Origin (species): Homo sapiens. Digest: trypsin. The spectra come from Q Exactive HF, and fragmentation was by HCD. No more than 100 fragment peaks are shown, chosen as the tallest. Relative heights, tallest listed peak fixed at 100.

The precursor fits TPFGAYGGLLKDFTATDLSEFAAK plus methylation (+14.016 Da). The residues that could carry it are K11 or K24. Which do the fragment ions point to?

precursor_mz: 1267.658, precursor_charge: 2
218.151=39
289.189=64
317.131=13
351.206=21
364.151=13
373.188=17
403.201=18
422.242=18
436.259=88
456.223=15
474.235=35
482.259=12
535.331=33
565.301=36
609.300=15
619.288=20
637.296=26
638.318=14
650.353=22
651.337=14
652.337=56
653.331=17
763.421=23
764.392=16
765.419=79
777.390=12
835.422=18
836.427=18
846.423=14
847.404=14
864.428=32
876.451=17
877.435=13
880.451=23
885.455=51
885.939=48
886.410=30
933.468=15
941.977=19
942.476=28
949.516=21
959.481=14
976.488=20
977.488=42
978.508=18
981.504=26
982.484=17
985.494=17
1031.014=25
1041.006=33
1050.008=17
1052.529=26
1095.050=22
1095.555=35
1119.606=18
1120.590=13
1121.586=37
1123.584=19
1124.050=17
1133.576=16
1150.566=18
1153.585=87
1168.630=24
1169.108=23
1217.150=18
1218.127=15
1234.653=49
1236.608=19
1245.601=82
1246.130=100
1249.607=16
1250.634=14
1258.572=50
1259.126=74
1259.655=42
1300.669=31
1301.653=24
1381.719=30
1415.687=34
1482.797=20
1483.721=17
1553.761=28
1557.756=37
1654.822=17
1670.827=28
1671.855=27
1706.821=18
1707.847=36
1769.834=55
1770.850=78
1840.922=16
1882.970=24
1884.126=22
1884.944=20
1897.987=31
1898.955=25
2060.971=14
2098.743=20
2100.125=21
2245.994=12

ion(s): y4 at 436.259, y7 at 765.419 and y11 at 1153.585 | fits: K11 | does not fit: K24. Localized to K11: TPFGAYGGLLK(+14.02)DFTATDLSEFAAK.

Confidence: 85%
Fragment assignments: y4 436.259, y11 1153.585, y7 765.419, p-NH3++ 1259.126, y3 289.189, y6 652.337, b17++ 885.455, b12 1234.653, y2 218.151, y14 1557.756, y5 565.301, y21++ iso1 1095.555, b5 474.235, y13 1415.687, b20-H2O++ 1041.006, b9 864.428, y18 1897.987, b13 1381.719, b18++ iso1 942.476, y10 1052.529, y9 981.504, b6 637.296, y19++ 1031.014, b18 1882.970, y8 880.451, y21++ 1095.050, y18++ 949.516, b19-H2O++ 976.488, b6-H2O 619.288, b18++ 941.977, b11 1119.606, b22-NH3++ 1150.566, b4 403.201, b19++ 985.494, b20++ 1050.008, b16 1654.822, b17-H2O++ 876.451, PFGA internal 373.188, b5-H2O 456.223, b18-NH3++ 933.468, b9-H2O 846.423, b10-H2O 959.481, DFT internal 364.151, b15++ 777.390